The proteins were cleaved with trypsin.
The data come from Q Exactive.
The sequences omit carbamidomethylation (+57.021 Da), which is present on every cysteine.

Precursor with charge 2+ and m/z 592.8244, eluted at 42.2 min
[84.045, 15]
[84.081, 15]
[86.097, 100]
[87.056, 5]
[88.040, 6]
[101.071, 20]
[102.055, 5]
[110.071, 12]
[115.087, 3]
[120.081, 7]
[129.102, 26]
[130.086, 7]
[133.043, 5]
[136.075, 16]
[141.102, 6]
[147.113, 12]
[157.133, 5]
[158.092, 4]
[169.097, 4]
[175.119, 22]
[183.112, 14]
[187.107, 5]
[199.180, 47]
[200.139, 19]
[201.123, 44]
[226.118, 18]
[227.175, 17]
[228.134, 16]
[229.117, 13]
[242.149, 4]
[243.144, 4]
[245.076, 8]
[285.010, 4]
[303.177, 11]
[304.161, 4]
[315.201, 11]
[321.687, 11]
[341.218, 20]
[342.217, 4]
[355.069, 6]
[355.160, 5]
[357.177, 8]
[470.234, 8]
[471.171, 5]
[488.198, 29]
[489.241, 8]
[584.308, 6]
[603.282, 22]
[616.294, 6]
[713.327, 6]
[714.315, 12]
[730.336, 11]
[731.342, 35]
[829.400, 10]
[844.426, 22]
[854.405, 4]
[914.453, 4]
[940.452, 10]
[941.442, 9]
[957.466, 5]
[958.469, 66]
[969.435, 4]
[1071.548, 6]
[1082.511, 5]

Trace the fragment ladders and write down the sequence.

The precursor, m/z 592.8244 with charge state 2+, has neutral mass 1183.634 Da.

Take water plus a proton (19.018) as the start and read the y series from the C-terminus:
y1 175.119: +156.101 = R
y2 303.177: +128.058 = Q
y ion 489.241: +186.064 = a mass that would fit W, or A + D, or E + G
y ion 603.282: +114.041 = N
y ion 731.342: +128.060 = Q
y ion 844.426: +113.084 = L/I
y ion 958.469: +114.043 = N
y ion 1071.548: +113.079 = L/I
From the final y ion to the whole peptide (MH+): 113.09 = L/I

b series (read from the N-terminus; start 1.007, a proton):
b2 227.175: +226.168 = perhaps L/I + L/I
b3 341.218: +114.043 = N

The steps fix LLNLQN{186.064}QR, where a mass stands for residues that they leave open. Any L could be I.

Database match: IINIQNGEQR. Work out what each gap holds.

186.064 = GE (calculated 186.064)
Its calculated mass is 1183.631 Da, and the precursor gives 1183.634.

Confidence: firm
Annotated peaks:
immonium E-18	84.045
immonium L/I	86.097
immonium N	87.056
immonium Q	101.071
immonium E	102.055
y1-17	158.092
y1	175.119
a2	199.180
internal IN-28	200.139
b2	227.175
internal IN	228.134
internal IQ	242.149
y2	303.177
b3	341.218
internal NIQN	470.234
y4	489.241
precursor-17(2+)	584.308
y5	603.282
y6-18	713.327
y6-17	714.315
y6	731.342
y7	844.426
y8-18	940.452
y8-17	941.442
y8	958.469
y9	1071.548
Probable second peptide in the scan: DLQVNKPQED, 2+, precursor 593.29. Ions: b2 229.117, b3 357.177, y4 488.198, y5 616.294, y6 730.336, y7 829.400, y8 957.466